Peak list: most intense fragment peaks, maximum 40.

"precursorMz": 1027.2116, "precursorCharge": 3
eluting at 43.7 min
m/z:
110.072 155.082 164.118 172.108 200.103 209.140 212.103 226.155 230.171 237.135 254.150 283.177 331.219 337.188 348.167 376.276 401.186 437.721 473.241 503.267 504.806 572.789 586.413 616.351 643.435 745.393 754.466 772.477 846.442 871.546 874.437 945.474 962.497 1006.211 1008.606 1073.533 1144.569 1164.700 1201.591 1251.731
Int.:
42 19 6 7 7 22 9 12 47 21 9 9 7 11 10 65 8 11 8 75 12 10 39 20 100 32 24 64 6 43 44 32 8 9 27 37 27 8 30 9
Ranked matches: {"(tmt)-TGDLEEAQAGPGVM(ox)VQSGVHVEGPLK(tmt)": "near certain"}
Modifications: a TMT 6/10/11-plex tag on the N-terminus, oxidation on M14 and a TMT 6/10/11-plex tag on K26
Elemental formula: C127[13C]8H221N33[15N]2O44S
Bonds covered: 17 of 25
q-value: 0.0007
Observed mass: 3078.613 Da
Annotated peaks: y4 (643.44), b3 (503.27), y1 (376.28), y5 (772.48), whole tag (230.17), b6 (874.44), y6 (871.55), Imm-H (110.07), y3 (586.41), b8 (1073.53), b7 (945.47), b5 (745.39), b10 (1201.59), y7 (1008.61), b9 (1144.57), y5-H2O (754.47), VH-CO internal (209.14), VH internal (237.14), b4 (616.35), GP internal (155.08), y7^2 (504.81), GPG internal (212.10), y10 (1251.73), PGV internal (254.15), PGVM(ox) internal (401.19), y9 (1164.70), b1 (331.22), AQ internal (200.10), AQ-CO internal (172.11), a6 (846.44)

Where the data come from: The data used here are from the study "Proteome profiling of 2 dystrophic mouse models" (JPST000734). Sample organism: Mus musculus. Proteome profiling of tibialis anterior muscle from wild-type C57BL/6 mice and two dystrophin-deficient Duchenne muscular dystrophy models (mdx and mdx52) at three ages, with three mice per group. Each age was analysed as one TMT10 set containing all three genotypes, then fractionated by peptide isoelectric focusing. The sample: strain: C57BL/6 background; material: tibialis anterior muscle; health: mixed: healthy and Duchenne muscular dystrophy models; multiplexed genotypes: wild type, mdx, mdx52 (3 mice each); fraction: IEF fraction 42. Enzyme: trypsin. Recorded with HCD fragmentation (instrument: Q Exactive).